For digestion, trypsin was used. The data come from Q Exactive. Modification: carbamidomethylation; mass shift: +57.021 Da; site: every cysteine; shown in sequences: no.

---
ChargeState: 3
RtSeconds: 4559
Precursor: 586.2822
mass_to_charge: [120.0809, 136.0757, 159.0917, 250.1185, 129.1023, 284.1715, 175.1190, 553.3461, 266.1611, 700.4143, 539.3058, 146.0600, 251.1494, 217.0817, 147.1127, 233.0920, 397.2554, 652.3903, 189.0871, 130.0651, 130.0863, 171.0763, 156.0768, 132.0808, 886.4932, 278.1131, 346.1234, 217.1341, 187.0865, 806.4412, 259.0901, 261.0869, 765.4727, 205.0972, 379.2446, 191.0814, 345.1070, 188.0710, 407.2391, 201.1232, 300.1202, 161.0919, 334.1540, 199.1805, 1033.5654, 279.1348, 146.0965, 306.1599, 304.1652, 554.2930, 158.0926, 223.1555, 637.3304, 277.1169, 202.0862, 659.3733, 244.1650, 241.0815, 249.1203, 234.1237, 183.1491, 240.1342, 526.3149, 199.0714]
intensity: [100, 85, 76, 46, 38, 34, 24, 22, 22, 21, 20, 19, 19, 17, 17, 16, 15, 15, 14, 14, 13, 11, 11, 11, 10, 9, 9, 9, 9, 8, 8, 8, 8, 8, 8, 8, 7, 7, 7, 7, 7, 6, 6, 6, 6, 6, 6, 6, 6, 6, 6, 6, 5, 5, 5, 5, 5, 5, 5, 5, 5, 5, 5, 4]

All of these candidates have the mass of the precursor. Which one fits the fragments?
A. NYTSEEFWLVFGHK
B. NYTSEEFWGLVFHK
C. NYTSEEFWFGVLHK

NYTSEEFWFGVLHK (C). In terms of matched b and y ions, the counts are 6 for A, 6 for B and 8 for C.

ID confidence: near certain, 99%
Assignments: y1 = 147.1127; y2 = 284.1715; y3 = 397.2554; y5 = 553.3461; y6 = 700.4143; y7 = 886.4932; y8 = 1033.5654; b2 = 278.1131; y1-H2O = 129.1023; y1-NH3 = 130.0863; y2-H2O = 266.1611; y3-H2O = 379.2446; b2-NH3 = 261.0869; a2 = 250.1185; internal TS-CO = 161.0919; internal TS-H2O = 171.0763; internal TS = 189.0871; internal SE-H2O = 199.0714; internal FG = 205.0972; internal SE = 217.0817; internal LH-CO = 223.1555; internal EE-H2O = 241.0815; internal LH = 251.1494; internal EE = 259.0901; internal EF = 277.1169; internal FGV = 304.1652; internal FW-CO = 306.1599; internal FW = 334.1540; internal SEE = 346.1234; internal GVLH = 407.2391; Imm-F = 120.0809; Imm-Y = 136.0757; Imm-W = 159.0917